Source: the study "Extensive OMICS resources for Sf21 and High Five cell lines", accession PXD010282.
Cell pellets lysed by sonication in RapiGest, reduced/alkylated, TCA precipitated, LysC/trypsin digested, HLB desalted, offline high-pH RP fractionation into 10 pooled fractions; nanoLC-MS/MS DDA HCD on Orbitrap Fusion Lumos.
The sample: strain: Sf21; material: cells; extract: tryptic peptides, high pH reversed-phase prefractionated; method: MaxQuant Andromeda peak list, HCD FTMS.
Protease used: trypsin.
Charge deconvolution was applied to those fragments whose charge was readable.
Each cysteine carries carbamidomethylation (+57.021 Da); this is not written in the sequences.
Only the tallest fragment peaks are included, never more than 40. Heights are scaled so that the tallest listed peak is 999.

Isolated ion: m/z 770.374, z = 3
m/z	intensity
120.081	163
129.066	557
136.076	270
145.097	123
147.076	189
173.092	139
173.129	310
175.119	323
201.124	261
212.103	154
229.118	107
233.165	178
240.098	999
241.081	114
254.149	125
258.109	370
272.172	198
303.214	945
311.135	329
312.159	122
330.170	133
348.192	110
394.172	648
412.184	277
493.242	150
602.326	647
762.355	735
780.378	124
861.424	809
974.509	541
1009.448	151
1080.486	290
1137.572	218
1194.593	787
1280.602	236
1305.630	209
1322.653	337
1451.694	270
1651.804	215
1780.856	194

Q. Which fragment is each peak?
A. 175.119 (y1), 303.214 (y2), 602.326 (y5), 762.355 (y6), 861.424 (y7), 974.509 (y8), 1137.572 (y9), 1194.593 (y10), 1322.653 (y11), 1451.694 (y12), 1651.804 (y14), 1780.856 (y15), 258.109 (b2), 1305.630 (y11-NH3), 240.098 (b2-H2O), 241.081 (b2-NH3), 311.135 (b3-H2O), 412.184 (b4-H2O), 145.097 (internal AT-CO), 173.092 (internal AT), 173.129 (internal TV-CO), 201.124 (internal TV), 229.118 (internal VE), 136.076 (imm. Y)

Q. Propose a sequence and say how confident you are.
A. EQATVESLEQGYIVCPSDKR
Probability correct: 0.99